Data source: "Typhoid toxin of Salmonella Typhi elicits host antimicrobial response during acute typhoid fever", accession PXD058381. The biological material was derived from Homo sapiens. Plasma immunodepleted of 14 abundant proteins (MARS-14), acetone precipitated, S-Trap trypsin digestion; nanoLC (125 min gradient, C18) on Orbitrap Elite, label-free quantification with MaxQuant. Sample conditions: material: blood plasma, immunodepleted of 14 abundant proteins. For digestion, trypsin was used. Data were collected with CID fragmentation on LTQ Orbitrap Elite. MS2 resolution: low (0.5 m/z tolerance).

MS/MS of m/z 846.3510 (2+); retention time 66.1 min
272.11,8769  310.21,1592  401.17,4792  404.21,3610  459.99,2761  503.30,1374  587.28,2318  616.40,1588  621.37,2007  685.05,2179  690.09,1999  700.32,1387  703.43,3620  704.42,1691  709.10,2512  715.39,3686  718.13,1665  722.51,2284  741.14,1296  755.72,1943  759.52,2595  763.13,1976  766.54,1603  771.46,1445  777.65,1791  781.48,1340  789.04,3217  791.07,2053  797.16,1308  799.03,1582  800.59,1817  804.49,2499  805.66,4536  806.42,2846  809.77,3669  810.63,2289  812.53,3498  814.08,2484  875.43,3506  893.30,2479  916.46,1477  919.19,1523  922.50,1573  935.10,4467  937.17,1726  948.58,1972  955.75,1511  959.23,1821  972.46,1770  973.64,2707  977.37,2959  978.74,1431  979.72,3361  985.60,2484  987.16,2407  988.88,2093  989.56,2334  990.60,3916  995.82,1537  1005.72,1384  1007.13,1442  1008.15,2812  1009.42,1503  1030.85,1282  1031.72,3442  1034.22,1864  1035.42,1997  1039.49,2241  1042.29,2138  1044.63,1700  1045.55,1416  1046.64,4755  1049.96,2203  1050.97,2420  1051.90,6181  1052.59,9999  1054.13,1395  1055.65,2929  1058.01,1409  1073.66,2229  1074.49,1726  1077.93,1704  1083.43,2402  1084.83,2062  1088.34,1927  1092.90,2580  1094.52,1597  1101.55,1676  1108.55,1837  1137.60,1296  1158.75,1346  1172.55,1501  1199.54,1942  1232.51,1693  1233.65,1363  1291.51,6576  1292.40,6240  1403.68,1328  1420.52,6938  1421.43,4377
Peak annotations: 272.11 [y2], 401.17 [y3], 587.28 [y4], 703.43 [b6], 704.42 [b6 isotope], 715.39 [y5], 789.04 [y12++], 875.43 [y6], 972.46 [y7-NH3], 977.37 [b8], 989.56 [y7], 1232.51 [y9], 1233.65 [y9 isotope], 1291.51 [b10], 1292.40 [b10 isotope], 1420.52 [b11], 1421.43 [b11 isotope]
Likeliest peptide: [Formyl]-SC[Carbamidomethyl]ALDQNC[Carbamidomethyl]QWEPR (confidence 85%)
Formula: C68H102N22O25S2; Calculated monoisotopic mass: 1690.6828 Da; Precursor mass error: +2.8 ppm; Bond coverage: 8 of 12; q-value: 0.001; Source protein: Attractin (ATRN, O75882); Position in protein: 764-776; Taxon: Homo sapiens